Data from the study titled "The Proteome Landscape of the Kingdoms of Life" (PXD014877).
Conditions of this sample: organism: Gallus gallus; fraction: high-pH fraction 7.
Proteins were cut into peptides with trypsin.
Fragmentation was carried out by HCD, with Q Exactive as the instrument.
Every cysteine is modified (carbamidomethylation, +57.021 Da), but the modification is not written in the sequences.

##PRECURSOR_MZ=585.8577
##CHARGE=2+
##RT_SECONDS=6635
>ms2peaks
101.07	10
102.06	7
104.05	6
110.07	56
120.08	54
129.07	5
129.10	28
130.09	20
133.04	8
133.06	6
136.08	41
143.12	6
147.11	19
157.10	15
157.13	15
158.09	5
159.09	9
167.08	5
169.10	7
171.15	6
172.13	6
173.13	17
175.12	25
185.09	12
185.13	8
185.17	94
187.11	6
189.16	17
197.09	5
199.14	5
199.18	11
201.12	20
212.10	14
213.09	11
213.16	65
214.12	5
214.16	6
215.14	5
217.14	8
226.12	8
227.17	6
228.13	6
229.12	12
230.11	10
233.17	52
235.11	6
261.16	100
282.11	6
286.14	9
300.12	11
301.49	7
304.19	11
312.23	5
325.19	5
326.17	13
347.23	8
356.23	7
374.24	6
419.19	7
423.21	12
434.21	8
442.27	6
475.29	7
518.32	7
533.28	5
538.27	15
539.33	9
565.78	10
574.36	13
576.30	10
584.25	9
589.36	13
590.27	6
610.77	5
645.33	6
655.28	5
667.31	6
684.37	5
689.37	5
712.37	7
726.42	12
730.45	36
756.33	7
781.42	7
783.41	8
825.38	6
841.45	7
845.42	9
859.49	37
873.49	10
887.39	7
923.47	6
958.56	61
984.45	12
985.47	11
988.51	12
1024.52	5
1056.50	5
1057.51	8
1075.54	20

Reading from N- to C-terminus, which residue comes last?
The residue is lysine (K).

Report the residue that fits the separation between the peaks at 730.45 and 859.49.
The interval measures 129.04 and matches glutamate (E), residue mass 129.04.

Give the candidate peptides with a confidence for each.
- VIVEGVVQSIK - 0.99

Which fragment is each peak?
101.07 -> imm Q, 102.06 -> imm E, 129.10 -> y(1)-H2O+, 130.09 -> y(1)-NH3+, 147.11 -> y(1)+, 185.17 -> a(2)+, 213.16 -> b(2)+, 286.14 -> int VEG, 312.23 -> b(3)+, 347.23 -> y(3)+, 475.29 -> y(4)+, 574.36 -> y(5)+, 730.45 -> y(7)+, 859.49 -> y(8)+, 958.56 -> y(9)+

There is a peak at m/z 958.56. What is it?
The ion observed at m/z 958.56 is y(9)+. It represents the last 9 residues (VEGVVQSIK), charge 1+.

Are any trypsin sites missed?
Missed sites: 0.